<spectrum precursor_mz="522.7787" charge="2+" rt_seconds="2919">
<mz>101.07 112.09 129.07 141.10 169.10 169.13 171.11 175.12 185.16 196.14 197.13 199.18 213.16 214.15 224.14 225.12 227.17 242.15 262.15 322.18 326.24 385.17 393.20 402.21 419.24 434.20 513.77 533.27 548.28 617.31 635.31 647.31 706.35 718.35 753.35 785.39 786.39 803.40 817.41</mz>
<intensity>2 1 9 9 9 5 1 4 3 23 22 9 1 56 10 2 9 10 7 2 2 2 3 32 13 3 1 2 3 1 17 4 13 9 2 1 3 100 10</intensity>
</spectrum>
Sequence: QIPASEPFR (confidence 99%)
Molecular formula: C47H73N13O14
Theoretical neutral mass: 1043.5400 Da
Precursor mass error: +2.7 ppm
Cleavages seen: 6 of 8
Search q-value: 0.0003
Source protein: phosphoenolpyruvate carboxylase (AXG93_2442s1010, A0A176VE82)
Location: 628-636
Stretches of unproven order: Q1-I2, P7-F8
Fragment assignments: 175.12 y1, 419.24 y3, 548.28 y4, 635.31 y5, 706.35 y6, 803.40 y7, 402.21 y7²⁺, 242.15 b2, 617.31 y5-H2O, 785.39 y7-H2O, 393.20 y7-H2O²⁺, 224.14 b2-H2O, 225.12 b2-NH3, 322.18 b3-NH3, 101.07 a1, 214.15 a2, 513.77 p-H2O²⁺, 141.10 internal-PA-CO, 169.10 internal-PA, 385.17 internal-PASE, 112.09 immonium R-NH3
Likely co-fragmented peptide: LLVANVGDSR, charge 2, m/z 522.30; its peaks: 227.17 b2, 262.15 y2, 326.24 b3, 434.20 y4, 533.27 y5, 647.31 y6, 718.35 y7, 817.41 y8

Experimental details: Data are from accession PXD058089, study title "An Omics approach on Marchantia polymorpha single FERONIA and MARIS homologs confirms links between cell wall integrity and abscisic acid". The biological material was derived from Marchantia polymorpha. Sample conditions: run type: fraction series; material: thallus with rhizoids; pooled conditions: Tak-1, Tak-2, Mpfer-1, Mpmri-1; extract: strong cation exchange fractionation; fraction: SCX fraction 7. The digestion used trypsin. For these measurements the instrument was Q Exactive Plus and fragmentation was done by HCD.